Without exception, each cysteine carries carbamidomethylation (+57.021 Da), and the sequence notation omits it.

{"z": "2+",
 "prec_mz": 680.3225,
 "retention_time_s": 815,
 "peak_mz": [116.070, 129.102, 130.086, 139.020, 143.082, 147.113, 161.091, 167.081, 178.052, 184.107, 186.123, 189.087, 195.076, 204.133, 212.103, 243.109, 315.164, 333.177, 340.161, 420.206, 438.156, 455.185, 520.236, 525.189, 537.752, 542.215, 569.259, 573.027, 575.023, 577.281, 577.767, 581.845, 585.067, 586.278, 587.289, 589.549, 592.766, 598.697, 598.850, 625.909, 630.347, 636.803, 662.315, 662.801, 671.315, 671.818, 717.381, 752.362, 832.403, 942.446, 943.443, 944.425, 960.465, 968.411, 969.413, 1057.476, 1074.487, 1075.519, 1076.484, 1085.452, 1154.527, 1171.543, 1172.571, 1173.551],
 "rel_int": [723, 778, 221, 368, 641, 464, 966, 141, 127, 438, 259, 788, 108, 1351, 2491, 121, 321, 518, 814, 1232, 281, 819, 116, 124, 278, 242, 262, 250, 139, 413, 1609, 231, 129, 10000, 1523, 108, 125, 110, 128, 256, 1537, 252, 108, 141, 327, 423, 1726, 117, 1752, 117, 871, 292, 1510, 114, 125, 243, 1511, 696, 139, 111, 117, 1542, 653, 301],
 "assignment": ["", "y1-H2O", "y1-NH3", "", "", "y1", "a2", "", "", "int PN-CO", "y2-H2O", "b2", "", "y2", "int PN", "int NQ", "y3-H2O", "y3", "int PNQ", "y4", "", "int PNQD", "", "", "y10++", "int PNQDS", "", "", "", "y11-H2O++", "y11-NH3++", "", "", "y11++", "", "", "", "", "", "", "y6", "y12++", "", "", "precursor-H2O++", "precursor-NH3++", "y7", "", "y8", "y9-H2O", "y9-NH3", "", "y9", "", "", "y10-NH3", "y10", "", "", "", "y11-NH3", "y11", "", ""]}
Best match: STPNQDSPLSEGK
Probability correct: 0.99
Modified residues: none
Molecular formula: C55H90N16O24
Theoretical neutral mass: 1358.6314 Da
Error: -0.7 ppm
Cleavages seen: 11 of 12
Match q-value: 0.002
Measured neutral mass: 1358.630 Da
Termini: one end was not made by the enzyme
Stretches of unproven order: P8-L9

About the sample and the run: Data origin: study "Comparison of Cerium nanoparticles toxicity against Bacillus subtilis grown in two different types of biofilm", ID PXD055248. Species sampled: Bacillus subtilis. Sample conditions: strain: NCIB3610. Enzyme used for proteolysis: trypsin. The spectra were recorded on Q Exactive.